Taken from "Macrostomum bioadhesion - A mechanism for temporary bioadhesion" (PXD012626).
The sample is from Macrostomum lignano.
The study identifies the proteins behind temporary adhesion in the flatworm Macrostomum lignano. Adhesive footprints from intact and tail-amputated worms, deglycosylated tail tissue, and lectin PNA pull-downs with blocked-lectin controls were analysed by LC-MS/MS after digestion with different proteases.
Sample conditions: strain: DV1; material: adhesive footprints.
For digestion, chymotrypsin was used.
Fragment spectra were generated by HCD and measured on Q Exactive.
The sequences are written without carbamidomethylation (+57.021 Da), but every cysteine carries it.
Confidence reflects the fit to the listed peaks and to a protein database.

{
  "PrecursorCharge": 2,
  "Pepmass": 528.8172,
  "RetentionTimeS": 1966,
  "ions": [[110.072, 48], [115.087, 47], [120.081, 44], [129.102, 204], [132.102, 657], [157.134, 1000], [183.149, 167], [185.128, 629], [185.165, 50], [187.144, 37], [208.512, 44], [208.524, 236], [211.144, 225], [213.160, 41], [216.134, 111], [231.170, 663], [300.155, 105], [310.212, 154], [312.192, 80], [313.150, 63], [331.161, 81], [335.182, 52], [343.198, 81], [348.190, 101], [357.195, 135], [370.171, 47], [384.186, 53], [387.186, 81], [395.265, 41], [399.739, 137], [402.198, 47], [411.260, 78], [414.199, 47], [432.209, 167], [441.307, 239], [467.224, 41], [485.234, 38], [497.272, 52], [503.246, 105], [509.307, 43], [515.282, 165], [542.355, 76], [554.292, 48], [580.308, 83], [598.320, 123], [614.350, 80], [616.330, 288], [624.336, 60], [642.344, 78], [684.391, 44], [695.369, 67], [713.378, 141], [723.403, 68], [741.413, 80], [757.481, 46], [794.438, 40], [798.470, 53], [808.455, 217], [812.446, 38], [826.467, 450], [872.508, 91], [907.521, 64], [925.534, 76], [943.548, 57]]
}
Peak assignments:
132.102,y1
157.134,a2
183.149,PI-CO internal
185.128,b2
211.144,PI internal
213.160,y2-H2O
216.134,SK internal
231.170,y2
300.155,b3
310.212,PIV internal
312.192,TPI internal
313.150,DSK-H2O internal
331.161,DSK internal
348.190,b7-H2O++
357.195,b7++
387.186,b4
402.198,ADSK internal
411.260,TPIV internal
432.209,DSKT internal
441.307,y4
497.272,b5-H2O
515.282,b5
542.355,y5
598.320,b6-H2O
616.330,b6
695.369,b7-H2O
713.378,b7
757.481,y7
798.470,a8
808.455,b8-H2O
826.467,b8
872.508,y8
907.521,b9-H2O
925.534,b9
943.548,y9
Shortlist: {"LADSKTPIVL": "99%"}
Matched intensity: 77%; Precursor neutral mass: 1055.620 Da; Cleavage: one end was not made by the enzyme; Residues the ladder does not order: none